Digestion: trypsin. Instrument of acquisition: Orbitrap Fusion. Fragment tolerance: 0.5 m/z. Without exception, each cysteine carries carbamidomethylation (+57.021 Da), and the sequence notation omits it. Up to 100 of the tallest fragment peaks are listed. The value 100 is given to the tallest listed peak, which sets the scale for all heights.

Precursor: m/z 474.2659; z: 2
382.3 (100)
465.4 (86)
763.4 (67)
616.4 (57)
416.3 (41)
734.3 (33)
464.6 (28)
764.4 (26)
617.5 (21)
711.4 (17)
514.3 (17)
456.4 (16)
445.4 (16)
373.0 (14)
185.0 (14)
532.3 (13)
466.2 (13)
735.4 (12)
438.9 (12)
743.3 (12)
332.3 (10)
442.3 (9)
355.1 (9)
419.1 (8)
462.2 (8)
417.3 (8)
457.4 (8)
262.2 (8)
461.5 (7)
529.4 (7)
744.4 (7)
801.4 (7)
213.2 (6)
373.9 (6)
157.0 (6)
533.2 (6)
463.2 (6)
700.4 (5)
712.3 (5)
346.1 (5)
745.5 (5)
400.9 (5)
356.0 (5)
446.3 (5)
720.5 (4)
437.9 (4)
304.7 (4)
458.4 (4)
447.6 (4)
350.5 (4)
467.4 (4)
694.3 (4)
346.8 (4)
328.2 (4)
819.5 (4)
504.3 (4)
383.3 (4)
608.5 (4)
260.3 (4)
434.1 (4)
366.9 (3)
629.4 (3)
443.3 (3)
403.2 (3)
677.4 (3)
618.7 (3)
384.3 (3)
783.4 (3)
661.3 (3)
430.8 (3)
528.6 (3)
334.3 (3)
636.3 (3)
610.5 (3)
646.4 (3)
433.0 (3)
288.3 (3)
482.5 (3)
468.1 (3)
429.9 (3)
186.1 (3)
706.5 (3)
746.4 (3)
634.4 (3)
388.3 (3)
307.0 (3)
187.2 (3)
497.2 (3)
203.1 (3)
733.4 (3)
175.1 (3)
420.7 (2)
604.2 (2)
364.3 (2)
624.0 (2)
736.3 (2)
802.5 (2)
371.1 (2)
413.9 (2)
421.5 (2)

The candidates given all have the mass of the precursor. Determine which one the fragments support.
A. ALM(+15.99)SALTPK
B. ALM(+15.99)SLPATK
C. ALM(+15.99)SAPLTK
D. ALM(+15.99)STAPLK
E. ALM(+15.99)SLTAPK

B, namely ALM(+15.99)SLPATK. Matched b and y ions per candidate: 10 for A, 13 for B, 11 for C, 10 for D and 11 for E.

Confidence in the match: confident
Interpreted peaks: 416.3 y4+, 529.4 y5+, 616.4 y6+, 763.4 y7+, 382.3 y7++, 438.9 y8++, 185.0 b2+, 332.3 b3+, 419.1 b4+, 532.3 b5+, 629.4 b6+, 700.4 b7+, 801.4 b8+, 514.3 b5-H2O+, 465.4 parent-H2O++, 417.3 y4+ 13C, 533.2 b5+ 13C, 617.5 y6+ 13C, 764.4 y7+ 13C, 802.5 b8+ 13C